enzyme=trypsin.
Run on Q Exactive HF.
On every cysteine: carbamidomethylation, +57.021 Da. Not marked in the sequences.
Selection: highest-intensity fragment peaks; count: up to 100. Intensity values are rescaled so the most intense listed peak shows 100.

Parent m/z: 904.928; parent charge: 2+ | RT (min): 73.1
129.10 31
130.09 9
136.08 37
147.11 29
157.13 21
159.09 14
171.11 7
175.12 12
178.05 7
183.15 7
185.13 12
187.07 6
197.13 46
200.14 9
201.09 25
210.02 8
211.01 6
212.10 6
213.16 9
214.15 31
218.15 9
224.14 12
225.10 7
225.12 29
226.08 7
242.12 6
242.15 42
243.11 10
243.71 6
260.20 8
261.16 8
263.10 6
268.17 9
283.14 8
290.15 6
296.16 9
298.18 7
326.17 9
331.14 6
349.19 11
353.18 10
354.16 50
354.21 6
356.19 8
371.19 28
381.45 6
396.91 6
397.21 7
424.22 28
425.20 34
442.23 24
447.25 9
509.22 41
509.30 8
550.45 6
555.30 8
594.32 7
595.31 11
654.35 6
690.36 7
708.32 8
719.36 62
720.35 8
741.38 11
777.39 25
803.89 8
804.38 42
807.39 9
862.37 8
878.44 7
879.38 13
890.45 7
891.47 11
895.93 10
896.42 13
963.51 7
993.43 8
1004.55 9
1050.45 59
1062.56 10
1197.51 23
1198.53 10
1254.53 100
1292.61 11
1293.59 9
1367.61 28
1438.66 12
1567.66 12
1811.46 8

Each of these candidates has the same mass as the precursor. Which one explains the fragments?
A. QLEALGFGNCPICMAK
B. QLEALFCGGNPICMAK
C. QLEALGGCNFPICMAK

A: QLEALGFGNCPICMAK.

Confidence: 99%
What each peak is:
- 129.10: y1-H2O
- 130.09: y1-NH3
- 147.11: y1
- 157.13: int(AL-CO)
- 171.11: int(LG)
- 185.13: int(AL)
- 200.14: y2-H2O
- 201.09: int(EA)
- 214.15: a2
- 218.15: y2
- 224.14: b2-H2O
- 225.12: b2-NH3
- 242.15: b2
- 349.19: y3
- 353.18: b3-H2O
- 354.16: b3-NH3
- 371.19: b3
- 424.22: b4-H2O
- 425.20: b4-NH3
- 442.23: b4
- 509.22: y4
- 555.30: b5
- 594.32: b6-H2O
- 595.31: b6-NH3
- 719.36: y6
- 741.38: b7-H2O
- 862.37: y7-NH3
- 879.38: y7
- 895.93: parent-H2O(2+)
- 896.42: parent-NH3(2+)
- 993.43: y8
- 1050.45: y9
- 1197.51: y10
- 1254.53: y11
- 1367.61: y12
- 1438.66: y13